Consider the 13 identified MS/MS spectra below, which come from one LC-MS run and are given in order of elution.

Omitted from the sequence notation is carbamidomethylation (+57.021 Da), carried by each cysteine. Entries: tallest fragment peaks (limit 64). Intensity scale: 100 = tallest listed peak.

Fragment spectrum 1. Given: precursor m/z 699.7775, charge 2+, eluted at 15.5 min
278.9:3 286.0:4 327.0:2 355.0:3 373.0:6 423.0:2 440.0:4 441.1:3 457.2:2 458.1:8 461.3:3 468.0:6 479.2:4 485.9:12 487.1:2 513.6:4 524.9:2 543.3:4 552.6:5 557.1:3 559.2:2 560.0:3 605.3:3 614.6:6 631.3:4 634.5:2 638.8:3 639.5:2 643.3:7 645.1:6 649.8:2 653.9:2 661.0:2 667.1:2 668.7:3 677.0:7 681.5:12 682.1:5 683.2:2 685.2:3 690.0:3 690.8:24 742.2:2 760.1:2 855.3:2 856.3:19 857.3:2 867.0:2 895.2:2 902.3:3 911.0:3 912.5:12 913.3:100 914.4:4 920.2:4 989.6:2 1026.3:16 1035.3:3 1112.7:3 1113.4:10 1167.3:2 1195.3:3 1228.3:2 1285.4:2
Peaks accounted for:
- y5, 631.3
- a7, 855.3
- precursor-H2O^2+, 690.8
Putative IDs:
1. YMDEDNDFHGR 0.90

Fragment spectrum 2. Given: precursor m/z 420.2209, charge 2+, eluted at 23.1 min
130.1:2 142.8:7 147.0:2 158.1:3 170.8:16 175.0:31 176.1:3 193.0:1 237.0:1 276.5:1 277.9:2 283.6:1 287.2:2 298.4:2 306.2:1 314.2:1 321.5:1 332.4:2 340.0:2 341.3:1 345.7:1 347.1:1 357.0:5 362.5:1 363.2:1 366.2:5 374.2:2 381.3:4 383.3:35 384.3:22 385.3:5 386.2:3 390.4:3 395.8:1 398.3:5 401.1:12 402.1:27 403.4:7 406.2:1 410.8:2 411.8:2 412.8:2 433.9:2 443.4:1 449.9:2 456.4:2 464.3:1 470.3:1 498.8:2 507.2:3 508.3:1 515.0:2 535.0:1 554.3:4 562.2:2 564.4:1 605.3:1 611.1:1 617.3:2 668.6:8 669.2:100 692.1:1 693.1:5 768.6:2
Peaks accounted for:
- y2, 277.9
- y5, 669.2
- b2, 170.8
- b5, 562.2
- b6, 693.1
Putative IDs:
1. AVDYLMK 0.90

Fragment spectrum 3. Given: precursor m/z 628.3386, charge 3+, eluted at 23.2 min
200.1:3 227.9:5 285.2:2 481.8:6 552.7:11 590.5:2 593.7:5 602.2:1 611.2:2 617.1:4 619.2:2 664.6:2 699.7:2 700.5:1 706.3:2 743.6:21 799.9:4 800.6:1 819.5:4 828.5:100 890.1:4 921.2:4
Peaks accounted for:
- y6, 706.3
- y9^2+, 481.8
- y14^2+, 743.6
- y15^2+, 799.9
- y16^2+, 828.5
- y16^3+, 552.7
- y17^3+, 590.5
- b2, 227.9
- b9, 921.2
- y16-H2O^2+, 819.5
- a2, 200.1
Putative IDs:
1. NIGISAHIDAGKTTLSER 0.90

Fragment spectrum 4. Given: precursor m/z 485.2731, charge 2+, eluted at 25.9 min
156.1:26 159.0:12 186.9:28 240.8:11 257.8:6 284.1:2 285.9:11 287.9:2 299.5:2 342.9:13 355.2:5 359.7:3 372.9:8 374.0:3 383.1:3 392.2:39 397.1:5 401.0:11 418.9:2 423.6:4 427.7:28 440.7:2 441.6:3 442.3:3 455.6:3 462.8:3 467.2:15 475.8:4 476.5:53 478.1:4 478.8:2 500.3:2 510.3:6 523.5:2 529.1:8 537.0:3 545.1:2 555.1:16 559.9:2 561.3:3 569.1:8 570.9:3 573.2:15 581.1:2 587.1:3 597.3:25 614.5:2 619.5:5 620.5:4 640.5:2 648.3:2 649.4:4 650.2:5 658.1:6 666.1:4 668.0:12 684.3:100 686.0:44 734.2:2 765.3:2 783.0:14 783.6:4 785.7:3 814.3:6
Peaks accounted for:
- y1, 156.1
- y2, 284.1
- y3, 397.1
- y4, 510.3
- y5, 597.3
- y6, 684.3
- y6^2+, 342.9
- y7^2+, 392.2
- y8^2+, 427.7
- b2, 186.9
- b3, 285.9
- b4, 372.9
- b6, 573.2
- b7, 686.0
- b8, 814.3
- b6-H2O, 555.1
- b7-H2O, 668.0
- a2, 159.0
- precursor-H2O^2+, 476.5
Putative IDs:
1. DAVSSLLKH 0.99

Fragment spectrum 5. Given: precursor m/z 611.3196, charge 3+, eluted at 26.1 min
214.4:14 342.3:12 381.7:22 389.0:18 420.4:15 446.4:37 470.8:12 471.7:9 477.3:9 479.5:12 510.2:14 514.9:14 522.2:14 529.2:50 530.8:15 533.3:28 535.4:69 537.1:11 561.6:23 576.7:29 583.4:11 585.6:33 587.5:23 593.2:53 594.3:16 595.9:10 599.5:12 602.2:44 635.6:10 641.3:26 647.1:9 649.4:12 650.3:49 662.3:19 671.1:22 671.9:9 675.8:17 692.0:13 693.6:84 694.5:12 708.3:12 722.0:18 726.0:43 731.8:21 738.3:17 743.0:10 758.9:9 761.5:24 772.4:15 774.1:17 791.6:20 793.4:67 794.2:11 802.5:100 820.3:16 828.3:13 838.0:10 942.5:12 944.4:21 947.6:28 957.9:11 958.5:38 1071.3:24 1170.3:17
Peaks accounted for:
- y4, 446.4
- y5, 533.3
- y6, 662.3
- y7, 761.5
- y17^2+, 802.5
- b11, 958.5
- b13^2+, 585.6
- b14^2+, 650.3
- b11-H2O^2+, 470.8
Putative IDs:
1. VEPGTGSSATAIVESGTIR 0.90

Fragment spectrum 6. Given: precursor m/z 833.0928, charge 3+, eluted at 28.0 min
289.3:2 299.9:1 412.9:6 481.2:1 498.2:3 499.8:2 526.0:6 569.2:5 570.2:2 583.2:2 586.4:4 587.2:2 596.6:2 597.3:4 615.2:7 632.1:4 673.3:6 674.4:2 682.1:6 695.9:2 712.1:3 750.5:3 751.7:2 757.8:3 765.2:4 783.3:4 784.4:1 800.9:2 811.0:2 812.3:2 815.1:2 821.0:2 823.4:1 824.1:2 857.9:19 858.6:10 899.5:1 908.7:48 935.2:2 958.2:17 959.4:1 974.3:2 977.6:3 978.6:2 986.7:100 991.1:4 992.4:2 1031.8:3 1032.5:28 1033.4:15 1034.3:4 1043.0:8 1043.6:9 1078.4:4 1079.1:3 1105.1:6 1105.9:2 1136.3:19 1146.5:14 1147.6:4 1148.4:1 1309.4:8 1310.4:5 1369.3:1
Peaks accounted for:
- y13^2+, 800.9
- y15^2+, 857.9
- y16^2+, 908.7
- y17^2+, 958.2
- y18^2+, 986.7
- y19^2+, 1043.0
- y20^2+, 1078.4
- y21^2+, 1136.3
- b4, 412.9
- b5, 526.0
- b7, 682.1
- b8, 783.3
- b11^2+, 499.8
- b21^2+, 1105.1
- b8-H2O, 765.2
- b13-H2O^2+, 597.3
- b8 iso1, 784.4
Putative IDs:
1. ILDAIGVTGGTNVQFAHNREDNR 0.90

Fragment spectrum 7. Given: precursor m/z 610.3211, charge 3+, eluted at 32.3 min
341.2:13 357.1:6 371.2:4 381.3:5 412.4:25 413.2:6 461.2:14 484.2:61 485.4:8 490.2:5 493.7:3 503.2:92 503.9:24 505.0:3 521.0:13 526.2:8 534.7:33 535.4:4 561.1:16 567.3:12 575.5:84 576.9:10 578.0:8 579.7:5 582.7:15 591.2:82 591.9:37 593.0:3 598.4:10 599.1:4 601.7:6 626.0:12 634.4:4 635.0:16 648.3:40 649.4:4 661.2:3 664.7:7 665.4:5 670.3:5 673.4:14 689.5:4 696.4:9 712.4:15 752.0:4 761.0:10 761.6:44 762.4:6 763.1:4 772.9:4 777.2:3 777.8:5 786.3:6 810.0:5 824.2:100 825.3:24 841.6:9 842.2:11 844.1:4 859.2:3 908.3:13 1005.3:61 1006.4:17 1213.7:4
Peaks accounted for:
- y4, 490.2
- y5, 561.1
- y6, 648.3
- y8, 908.3
- y9, 1005.3
- y9^2+, 503.2
- y10^2+, 567.3
- y12^2+, 673.4
- b4, 484.2
- b7, 824.2
- b7^2+, 412.4
- b8^2+, 461.2
- b9^2+, 534.7
- b10^2+, 591.2
- b11^2+, 635.0
- b12^2+, 670.3
- b14^2+, 777.2
- b15^2+, 842.2
- y3-H2O, 357.1
- b12-H2O^2+, 661.2
- b10-NH3^2+ or b10-H2O^2+, 582.7
- y6 iso1, 649.4
- b7 iso1, 825.3
- y9 iso1, 1006.4
Putative IDs:
1. RVDIPDQPFISADVEK 0.99

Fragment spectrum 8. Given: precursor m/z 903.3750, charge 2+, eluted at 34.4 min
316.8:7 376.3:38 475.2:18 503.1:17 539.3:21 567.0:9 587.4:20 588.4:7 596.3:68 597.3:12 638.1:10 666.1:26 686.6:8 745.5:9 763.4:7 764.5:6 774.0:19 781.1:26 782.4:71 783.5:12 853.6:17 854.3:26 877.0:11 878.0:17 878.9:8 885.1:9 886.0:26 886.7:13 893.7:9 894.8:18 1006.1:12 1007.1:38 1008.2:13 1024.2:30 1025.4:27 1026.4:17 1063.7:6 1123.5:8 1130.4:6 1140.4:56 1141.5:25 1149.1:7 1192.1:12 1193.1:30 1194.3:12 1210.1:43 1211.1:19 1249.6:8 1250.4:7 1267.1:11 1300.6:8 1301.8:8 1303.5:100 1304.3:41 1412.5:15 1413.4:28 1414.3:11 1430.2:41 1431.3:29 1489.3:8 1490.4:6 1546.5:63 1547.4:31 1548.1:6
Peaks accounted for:
- y3, 376.3
- y4, 539.3
- y5, 596.3
- y6, 782.4
- y9, 1140.4
- y10, 1303.5
- y11^2+, 745.5
- y12, 1546.5
- y12^2+, 774.0
- b3, 316.8
- b4, 503.1
- b5, 666.1
- b6, 781.1
- b8, 1024.2
- b9, 1210.1
- b11, 1430.2
- b6-H2O, 763.4
- b11-H2O, 1412.5
- b11-NH3, 1413.4
- a4, 475.2
- a5, 638.1
- y5 iso1, 597.3
- y6 iso1, 783.5
- y9 iso1, 1141.5
- b9 iso1, 1211.1
- y10 iso1, 1304.3
- b11-NH3 iso1, 1414.3
- b11 iso1, 1431.3
- y12 iso1, 1547.4
Putative IDs:
1. VCGWYDNEWGYSNR 0.99

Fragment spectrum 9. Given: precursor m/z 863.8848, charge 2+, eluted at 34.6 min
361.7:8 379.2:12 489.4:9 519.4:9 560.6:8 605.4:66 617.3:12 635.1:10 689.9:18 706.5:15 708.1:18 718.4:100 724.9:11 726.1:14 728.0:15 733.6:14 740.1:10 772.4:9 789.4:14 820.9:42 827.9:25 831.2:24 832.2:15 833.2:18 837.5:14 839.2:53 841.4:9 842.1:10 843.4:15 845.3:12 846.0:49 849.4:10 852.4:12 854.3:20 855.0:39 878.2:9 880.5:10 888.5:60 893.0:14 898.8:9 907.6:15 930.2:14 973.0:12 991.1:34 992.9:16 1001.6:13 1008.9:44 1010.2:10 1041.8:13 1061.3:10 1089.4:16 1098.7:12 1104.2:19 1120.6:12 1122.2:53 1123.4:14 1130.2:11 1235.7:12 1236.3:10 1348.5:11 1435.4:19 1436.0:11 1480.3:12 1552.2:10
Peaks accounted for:
- y5, 605.4
- y7, 831.2
- y8, 888.5
- y9, 1001.6
- y12, 1348.5
- y13, 1435.4
- b3, 379.2
- b6, 726.1
- b7, 839.2
- b10, 1122.2
- b11, 1236.3
- b6-H2O, 708.1
- b8-H2O, 878.2
- y6 or y13^2+, 718.4
- precursor-H2O^2+, 855.0
- y7 iso1, 832.2
Putative IDs:
1. CMSMSELGIINDSNR 0.99

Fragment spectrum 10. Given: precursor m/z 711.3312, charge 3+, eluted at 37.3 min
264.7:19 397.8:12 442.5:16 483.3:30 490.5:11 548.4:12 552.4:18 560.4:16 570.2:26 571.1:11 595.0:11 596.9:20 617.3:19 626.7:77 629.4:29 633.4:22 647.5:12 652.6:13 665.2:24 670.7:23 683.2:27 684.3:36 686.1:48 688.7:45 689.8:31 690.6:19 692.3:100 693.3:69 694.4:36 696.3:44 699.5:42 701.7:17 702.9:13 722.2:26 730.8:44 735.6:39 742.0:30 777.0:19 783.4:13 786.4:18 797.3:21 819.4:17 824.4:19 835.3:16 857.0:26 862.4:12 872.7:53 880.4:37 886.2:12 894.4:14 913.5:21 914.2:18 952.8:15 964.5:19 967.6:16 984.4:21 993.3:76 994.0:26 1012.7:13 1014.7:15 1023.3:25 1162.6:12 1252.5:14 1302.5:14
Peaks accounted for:
- y7, 880.4
- b6, 696.3
- b8, 824.4
- b11^2+, 570.2
- b12, 1252.5
- b12^2+, 626.7
- b13^2+, 692.3
- b14^2+, 735.6
- y7-H2O, 862.4
- b18-H2O^2+, 984.4
- y12^2+ or b13-H2O^2+, 683.2
- y8 or b18^2+, 993.3
Putative IDs:
1. AENEHDAGVTDLMSECLLK 0.90

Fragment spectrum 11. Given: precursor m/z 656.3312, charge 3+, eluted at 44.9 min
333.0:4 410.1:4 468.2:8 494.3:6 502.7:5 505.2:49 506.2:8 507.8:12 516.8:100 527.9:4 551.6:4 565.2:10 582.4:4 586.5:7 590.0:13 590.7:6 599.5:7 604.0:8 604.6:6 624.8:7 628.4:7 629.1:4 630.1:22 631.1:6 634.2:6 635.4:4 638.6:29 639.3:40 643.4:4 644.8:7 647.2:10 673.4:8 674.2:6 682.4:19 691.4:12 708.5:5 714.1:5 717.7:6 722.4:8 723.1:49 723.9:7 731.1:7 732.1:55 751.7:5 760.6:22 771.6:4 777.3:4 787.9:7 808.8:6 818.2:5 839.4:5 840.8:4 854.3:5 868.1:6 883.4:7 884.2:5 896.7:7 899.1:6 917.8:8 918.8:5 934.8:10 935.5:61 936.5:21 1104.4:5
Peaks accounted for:
- y5, 505.2
- y7, 691.4
- y12^2+, 647.2
- b9^2+, 565.2
- b10^2+, 639.3
- b11^2+, 682.4
- b12^2+, 732.1
- b13^2+, 760.6
- b10-H2O^2+, 630.1
- b12-H2O^2+, 723.1
- b8-H2O^2+ or y10-H2O^2+, 507.8
- y10^2+ or b8^2+, 516.8
- y9 or b7, 935.5
- y5 iso1, 506.2
Putative IDs:
1. FILHYNFPPFSVGDTGR 0.99

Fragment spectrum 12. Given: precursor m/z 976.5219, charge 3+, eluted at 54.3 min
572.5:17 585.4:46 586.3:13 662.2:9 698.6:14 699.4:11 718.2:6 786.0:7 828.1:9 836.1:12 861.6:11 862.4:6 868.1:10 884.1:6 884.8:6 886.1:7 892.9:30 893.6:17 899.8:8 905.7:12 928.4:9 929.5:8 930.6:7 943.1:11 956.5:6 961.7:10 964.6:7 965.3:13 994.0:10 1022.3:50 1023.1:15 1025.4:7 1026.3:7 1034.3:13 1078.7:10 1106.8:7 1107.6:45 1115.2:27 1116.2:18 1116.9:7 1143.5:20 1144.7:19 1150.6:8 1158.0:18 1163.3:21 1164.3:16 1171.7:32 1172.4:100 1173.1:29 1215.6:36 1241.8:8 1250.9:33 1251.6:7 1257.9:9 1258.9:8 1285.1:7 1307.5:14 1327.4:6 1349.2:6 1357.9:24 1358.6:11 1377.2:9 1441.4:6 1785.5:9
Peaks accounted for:
- y5, 585.4
- y6, 698.6
- y7, 861.6
- y10, 1143.5
- y10^2+, 572.5
- y12, 1358.6
- y22^2+, 1257.9
- b15^2+, 836.1
- b16^2+, 892.9
- b19^2+, 1034.3
- b21^2+, 1172.4
- b23^2+, 1285.1
- b25^2+, 1377.2
- b16-H2O^2+, 884.1
- b20-H2O^2+, 1106.8
- b21-H2O^2+, 1163.3
- y5 iso1, 586.3
- y7 iso1, 862.4
Putative IDs:
1. AKITPEGIFIEQLETNPGQYIPEALR 0.90

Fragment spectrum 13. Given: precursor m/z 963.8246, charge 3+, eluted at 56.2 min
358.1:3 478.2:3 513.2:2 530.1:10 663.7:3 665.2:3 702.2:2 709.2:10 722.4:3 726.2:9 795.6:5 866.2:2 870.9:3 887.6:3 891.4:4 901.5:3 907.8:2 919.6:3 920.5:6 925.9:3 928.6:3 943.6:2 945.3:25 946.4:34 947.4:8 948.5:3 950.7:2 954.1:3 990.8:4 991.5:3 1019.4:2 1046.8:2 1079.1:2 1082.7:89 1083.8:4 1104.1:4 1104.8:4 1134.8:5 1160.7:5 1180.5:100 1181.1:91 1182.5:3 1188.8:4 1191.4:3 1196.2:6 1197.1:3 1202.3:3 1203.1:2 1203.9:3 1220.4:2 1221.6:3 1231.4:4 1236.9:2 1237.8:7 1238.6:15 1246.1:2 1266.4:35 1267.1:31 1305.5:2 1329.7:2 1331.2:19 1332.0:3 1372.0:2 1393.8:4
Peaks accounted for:
- y19^2+, 1082.7
- y21^2+, 1180.5
- y22^2+, 1238.6
- y23^2+, 1266.4
- y24^2+, 1331.2
- b3, 358.1
- b5, 530.1
- b7, 726.2
- b17^2+, 901.5
- b7-NH3, 709.2
Putative IDs:
1. NNEGDPVPLDSVINVTHGWAPEFLIR 0.90

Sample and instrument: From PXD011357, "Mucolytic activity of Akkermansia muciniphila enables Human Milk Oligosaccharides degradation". The sample derives from Akkermansia muciniphila ATCC BAA-835. The study asks whether Akkermansia muciniphila can grow on human milk and degrade human milk oligosaccharides using its mucin-degrading enzymes. Label-free proteomics compared cells grown in basal medium with purified mucin (15 h) against cells grown with 10% human milk (48 h), with 4 biological replicates each and each gel lane cut into three slices. The sample: strain: Muc T (ATCC BAA-835); material: cells; genotype: wild type; medium: basal medium with 0.5% purified mucin; time: 15 h. Proteins were digested with trypsin. Note that the data were acquired on LTQ Orbitrap with CID fragmentation. Fragment m/z values are accurate only to about 0.5.